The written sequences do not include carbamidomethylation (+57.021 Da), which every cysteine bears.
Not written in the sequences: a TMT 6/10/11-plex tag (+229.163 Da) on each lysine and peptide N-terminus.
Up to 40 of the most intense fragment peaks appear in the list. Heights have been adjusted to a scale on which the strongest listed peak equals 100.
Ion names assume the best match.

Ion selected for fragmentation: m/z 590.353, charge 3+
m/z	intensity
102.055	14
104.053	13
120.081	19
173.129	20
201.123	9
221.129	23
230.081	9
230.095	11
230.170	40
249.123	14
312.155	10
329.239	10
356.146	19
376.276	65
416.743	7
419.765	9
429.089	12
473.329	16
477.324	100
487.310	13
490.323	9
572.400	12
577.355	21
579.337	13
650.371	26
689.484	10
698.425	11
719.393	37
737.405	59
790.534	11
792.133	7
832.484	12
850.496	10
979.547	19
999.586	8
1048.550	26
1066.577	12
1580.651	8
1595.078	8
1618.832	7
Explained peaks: y(1) +K = 376.276; y(2) +T = 477.324; y(5) +SLL = 790.534; b(1) +V = 329.239; b(3) +YS = 579.337; b(4) +A = 650.371; b(5) +S = 737.405; b(6) +L = 850.496; b(7) +E = 979.547; b(8) +S = 1066.577; y(3)-18 = 572.400; b(5)-18 = 719.393; b(6)-18 = 832.484; b(8)-18 = 1048.550; int. SL-28 = 173.129; int. SL = 201.123; immonium E = 102.055; intact tag = 230.170
Assignment: VYSASLESLLTK (confident, 99%)
Modified residues: only the fixed ones | Elemental formula: C75[13C]8H139N15[15N]2O24 | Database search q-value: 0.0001 | From protein: Myb-binding protein 1A (Mybbp1a, O35821) | Organism: Rattus norvegicus | Measured neutral mass: 1768.037 Da | Order not shown by the fragments: Y2-S3

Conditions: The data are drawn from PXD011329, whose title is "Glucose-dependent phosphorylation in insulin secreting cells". Sample origin: Rattus norvegicus. Proteolysis: trypsin. Instrument: LTQ Orbitrap Elite.